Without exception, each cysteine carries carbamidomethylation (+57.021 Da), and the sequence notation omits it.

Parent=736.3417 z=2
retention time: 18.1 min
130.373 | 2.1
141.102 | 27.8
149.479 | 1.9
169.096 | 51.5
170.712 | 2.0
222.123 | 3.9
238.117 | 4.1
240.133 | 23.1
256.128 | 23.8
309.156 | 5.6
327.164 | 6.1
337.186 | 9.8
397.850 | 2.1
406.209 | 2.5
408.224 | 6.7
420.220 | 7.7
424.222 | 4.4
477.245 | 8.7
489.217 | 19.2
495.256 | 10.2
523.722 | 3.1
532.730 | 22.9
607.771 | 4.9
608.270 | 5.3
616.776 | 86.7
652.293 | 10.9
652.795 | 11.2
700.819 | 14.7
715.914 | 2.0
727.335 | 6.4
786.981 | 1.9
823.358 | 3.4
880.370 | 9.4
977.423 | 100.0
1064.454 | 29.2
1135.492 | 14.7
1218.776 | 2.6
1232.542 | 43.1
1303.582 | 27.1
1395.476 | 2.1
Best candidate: APAPASPGSSNDSSAR
Confidence in the match: 99%
Elemental formula: C58H94N20O25
From protein: Microtubule-associated protein 1S (MAP1S, Q66K74)
Residues: 754-769
Observed mass: 1470.669 Da
Matched peaks: y4 420.220, y8 823.358, y9 880.370, y10 977.423, y10 2+ 489.217, y11 1064.454, y11 2+ 532.730, y12 1135.492, y13 1232.542, y13 2+ 616.776, y14 1303.582, y14 2+ 652.293, y15 2+ 700.819, b2 169.096, b3 240.133, b4 337.186, b5 408.224, b6 495.256, y11-H2O 2+ 523.722, y13-H2O 2+ 607.771, b3-H2O 222.123, b6-H2O 477.245, a2 141.102, parent-H2O 2+ 727.335, int(PAS-H2O) 238.117, int(PAS) 256.128, int(APAS) 327.164, y13-H2O 2+ isotope 608.270, y14 2+ isotope 652.795

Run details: Sampled organism(s): Homo sapiens. Tandem mass spectra were obtained by HCD.